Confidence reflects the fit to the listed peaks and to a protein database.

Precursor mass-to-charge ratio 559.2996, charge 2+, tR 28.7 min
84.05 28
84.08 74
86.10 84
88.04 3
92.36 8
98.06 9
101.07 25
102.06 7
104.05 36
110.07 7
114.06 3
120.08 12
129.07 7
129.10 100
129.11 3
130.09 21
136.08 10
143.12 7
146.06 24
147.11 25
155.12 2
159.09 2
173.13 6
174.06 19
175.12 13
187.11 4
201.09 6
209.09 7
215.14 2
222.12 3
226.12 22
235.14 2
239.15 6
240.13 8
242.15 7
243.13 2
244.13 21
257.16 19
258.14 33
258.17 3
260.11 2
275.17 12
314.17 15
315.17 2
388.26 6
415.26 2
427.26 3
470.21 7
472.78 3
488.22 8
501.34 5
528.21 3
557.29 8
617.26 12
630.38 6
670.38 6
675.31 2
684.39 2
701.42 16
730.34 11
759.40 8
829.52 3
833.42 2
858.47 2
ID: [Acetyl]-MDKAELIQK, confident
PTMs: acetylation on the N-terminus
Molecular formula: C48H84N12O16S
Calculated mass: 1116.5849 Da
Cleavages seen: 8 of 8
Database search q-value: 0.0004
Taxon: Salmo salar
Peak assignments: 129.10 [y1-H2O+]; 86.10 [imm L/I]; 84.08 [imm K-NH3]; 104.05 [imm M]; 258.14 [y2-NH3+]; 84.05 [imm E-H2O]; 147.11 [y1+]; 101.07 [imm Q]; 146.06 [a1+]; 130.09 [y1-NH3+]; 244.13 [internal DK]; 257.16 [y2-H2O+]; 174.06 [b1+]; 701.42 [y6+]; 314.17 [internal AEL]; 275.17 [y2+]; 617.26 [b5+]; 488.22 [b4+]; 102.06 [imm E]; 470.21 [b4-H2O+]; 242.15 [internal IQ]; 388.26 [y3+]; 630.38 [y5+]; 201.09 [internal AE]; 501.34 [y4+]; 472.78 [y8++]; 88.04 [imm D]; 427.26 [internal AELI]; 829.52 [y7+]; 415.26 [y7++]; 243.13 [internal EL]; 215.14 [internal EL-CO]; 684.39 [y6-NH3+]

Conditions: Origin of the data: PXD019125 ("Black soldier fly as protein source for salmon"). Source species: Salmo salar. Sample details: material: skin mucus; time: 7 weeks of feeding. Protease for the digest: trypsin. Spectra were recorded on Q Exactive using HCD fragmentation.